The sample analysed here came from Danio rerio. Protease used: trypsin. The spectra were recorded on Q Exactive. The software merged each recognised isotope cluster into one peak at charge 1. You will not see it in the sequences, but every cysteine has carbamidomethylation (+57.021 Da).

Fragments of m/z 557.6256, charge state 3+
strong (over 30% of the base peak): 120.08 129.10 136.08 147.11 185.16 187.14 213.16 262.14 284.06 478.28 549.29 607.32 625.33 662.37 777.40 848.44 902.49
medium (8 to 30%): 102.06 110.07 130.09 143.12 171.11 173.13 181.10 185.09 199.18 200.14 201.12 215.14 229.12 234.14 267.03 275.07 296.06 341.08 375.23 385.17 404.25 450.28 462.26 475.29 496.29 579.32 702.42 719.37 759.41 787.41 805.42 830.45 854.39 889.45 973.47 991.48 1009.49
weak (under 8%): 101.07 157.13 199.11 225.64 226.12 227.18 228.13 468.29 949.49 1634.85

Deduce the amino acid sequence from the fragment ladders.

Charge 3+ and m/z 557.6256 put the neutral mass of the precursor at 1669.855 Da.

y ions in order from the C-terminus, measured from water plus a proton (19.018):
y1 147.11: +128.09 = K
y2 262.14: +115.03 = D
y3 375.23: +113.09 = L/I
y4 462.26: +87.03 = S
y5 549.29: +87.03 = S
y6 662.37: +113.08 = L/I
y7 777.40: +115.03 = D
y8 848.44: +71.04 = A
y9 949.49: +101.05 = T
Remaining mass between the last y ion and MH+: 721.37 = a stretch of undetermined residues

The b series is read from the N-terminus and starts from a proton (1.007):
b? 496.29: +495.28 = a stretch of undetermined residues
b? 625.33: +129.04 = E
b? 1009.49: +384.16 = a stretch of undetermined residues

Given the precursor mass, the b ion at 625.33 and the y ion at 949.49 break bonds that are 97.05 apart: P

From these steps alone: {495.28}EPTADLSSLDK. Any L could be I.

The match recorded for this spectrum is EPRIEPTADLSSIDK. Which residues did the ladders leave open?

EPRI accounts for the 495.28 gap (calc. 495.281).
Peptide mass: 1669.852 Da (calculated).

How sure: 99%
Explained peaks:
147.11  y1
262.14  y2
375.23  y3
462.26  y4
549.29  y5
662.37  y6
777.40  y7
848.44  y8
949.49  y9
496.29  b4
625.33  b5
1009.49  b9
129.10  y1-H2O
130.09  y1-NH3
478.28  b4-H2O
607.32  b5-H2O
805.42  b7-H2O
991.48  b9-H2O
102.06  a1
199.11  a2
468.29  a4
173.13  internal LS-CO
201.12  internal LS
229.12  internal DL
385.17  internal PTAD